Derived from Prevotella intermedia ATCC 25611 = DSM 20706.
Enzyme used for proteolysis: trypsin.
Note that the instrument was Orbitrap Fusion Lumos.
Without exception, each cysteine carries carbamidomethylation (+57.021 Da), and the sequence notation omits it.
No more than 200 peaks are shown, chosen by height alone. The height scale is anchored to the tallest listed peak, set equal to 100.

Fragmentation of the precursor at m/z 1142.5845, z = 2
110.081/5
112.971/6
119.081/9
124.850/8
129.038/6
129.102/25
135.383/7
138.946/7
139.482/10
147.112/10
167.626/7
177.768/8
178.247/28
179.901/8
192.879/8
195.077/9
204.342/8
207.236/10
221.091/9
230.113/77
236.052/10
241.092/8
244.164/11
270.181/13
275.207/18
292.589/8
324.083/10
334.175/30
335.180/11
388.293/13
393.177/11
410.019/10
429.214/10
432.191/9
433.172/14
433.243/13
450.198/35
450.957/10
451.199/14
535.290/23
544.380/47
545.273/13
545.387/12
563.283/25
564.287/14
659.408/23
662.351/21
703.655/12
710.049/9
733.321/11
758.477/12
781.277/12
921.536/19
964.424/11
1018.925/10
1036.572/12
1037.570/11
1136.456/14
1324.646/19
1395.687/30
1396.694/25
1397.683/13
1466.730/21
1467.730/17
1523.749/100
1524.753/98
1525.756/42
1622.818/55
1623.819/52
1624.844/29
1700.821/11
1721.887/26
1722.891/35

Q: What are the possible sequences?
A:
1. TQYGIVVGAACQDYVDGVIKK (confidence 99%)

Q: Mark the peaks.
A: 147.112 y_1, 275.207 y_2, 388.293 y_3, 544.380 y_5, 659.408 y_6, 758.477 y_7, 921.536 y_8, 1036.572 y_9, 1324.646 y_11, 1395.687 y_12, 1466.730 y_13, 1523.749 y_14, 1622.818 y_15, 1721.887 y_16, 230.113 b_2, 393.177 b_3, 450.198 b_4, 563.283 b_5, 662.351 b_6, 129.102 y_1-H2O, 432.191 b_4-H2O, 433.172 b_4-NH3, 545.273 b_5-H2O, 535.290 a_5, 221.091 internal YG, 270.181 internal GIV, 334.175 internal YGI, 433.243 internal YGIV, 335.180 internal YGI iso1, 451.199 b_4 iso1, 545.387 y_5 iso1, 564.287 b_5 iso1, 1037.570 y_9 iso1, 1396.694 y_12 iso1, 1467.730 y_13 iso1, 1524.753 y_14 iso1, 1525.756 y_14 iso2, 1623.819 y_15 iso1, 1722.891 y_16 iso1